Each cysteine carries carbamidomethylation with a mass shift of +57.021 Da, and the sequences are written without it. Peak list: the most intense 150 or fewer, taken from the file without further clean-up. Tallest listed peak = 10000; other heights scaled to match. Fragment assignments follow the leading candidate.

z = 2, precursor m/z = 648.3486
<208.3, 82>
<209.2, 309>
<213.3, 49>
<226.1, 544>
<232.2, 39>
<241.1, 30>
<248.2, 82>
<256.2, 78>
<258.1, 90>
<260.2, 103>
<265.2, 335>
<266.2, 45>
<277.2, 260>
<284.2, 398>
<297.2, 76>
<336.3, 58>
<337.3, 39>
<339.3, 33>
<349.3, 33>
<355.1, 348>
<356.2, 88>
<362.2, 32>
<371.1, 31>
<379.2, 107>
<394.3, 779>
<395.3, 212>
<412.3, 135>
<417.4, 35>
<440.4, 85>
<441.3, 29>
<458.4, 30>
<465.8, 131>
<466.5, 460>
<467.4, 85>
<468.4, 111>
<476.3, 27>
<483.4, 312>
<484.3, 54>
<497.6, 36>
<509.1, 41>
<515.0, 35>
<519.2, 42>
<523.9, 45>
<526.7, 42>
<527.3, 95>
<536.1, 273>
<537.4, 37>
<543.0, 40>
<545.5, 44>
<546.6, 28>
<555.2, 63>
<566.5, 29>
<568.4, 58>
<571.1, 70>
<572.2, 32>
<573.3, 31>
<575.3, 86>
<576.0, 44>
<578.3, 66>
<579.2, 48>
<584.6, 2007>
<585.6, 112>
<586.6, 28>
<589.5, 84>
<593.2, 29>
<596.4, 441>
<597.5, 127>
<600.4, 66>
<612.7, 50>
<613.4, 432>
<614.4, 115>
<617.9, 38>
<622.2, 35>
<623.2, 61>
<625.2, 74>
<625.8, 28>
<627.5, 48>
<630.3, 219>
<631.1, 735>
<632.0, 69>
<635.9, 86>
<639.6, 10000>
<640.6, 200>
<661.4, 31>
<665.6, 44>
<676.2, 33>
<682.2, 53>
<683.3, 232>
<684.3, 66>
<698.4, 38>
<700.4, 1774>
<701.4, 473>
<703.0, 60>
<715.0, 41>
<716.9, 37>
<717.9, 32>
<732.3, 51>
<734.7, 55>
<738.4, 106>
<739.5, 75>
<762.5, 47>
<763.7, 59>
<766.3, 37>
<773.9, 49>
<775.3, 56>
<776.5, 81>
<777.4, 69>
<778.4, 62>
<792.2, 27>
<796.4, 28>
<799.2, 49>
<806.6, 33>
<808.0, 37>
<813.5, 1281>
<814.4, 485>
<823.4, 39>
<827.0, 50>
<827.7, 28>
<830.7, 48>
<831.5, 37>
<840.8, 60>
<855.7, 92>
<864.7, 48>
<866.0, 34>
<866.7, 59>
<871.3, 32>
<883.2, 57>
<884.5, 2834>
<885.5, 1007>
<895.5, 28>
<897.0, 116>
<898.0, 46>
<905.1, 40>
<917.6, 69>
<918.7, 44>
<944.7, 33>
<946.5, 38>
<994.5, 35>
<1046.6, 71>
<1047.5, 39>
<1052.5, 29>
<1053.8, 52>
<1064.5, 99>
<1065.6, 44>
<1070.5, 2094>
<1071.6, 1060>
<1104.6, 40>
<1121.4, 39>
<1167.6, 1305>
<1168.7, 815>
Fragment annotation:
639.6  precursor-H2O++
884.5  y8+
1070.5  y9+
584.6  y10++
700.4  y6+
1167.6  y10+
813.5  y7+
1071.6  y9+ 13C
885.5  y8+ 13C
1168.7  y10+ 13C
394.3  b3-H2O+
226.1  b2+
814.4  y7+ 13C
701.4  y6+ 13C
613.4  y5+
483.4  b4+
209.2  b2-NH3+
536.1  y9++
614.4  y5+ 13C
484.3  b4+ 13C
Candidate sequences: {"KPWALSFSFGR": "99%"}
Modifications: none; Mass error: +0.3 ppm; Share of listed intensity explained: 73%; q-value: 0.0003; From protein: Fructose-bisphosphate aldolase 3, cytoplasmic (FBA3, Q5N725); Species: Oryza sativa; Observed mass: 1294.683 Da; Stretches of unproven order: F7-R11

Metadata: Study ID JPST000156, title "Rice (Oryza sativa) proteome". The sample derives from Oryza sativa. Sample conditions: material: undifferentiated cultured cells; extract: tryptic digest. Proteins were digested with trypsin. The mass spectrometer used for acquisition was LTQ Orbitrap. Fragment tolerance: 0.5 m/z.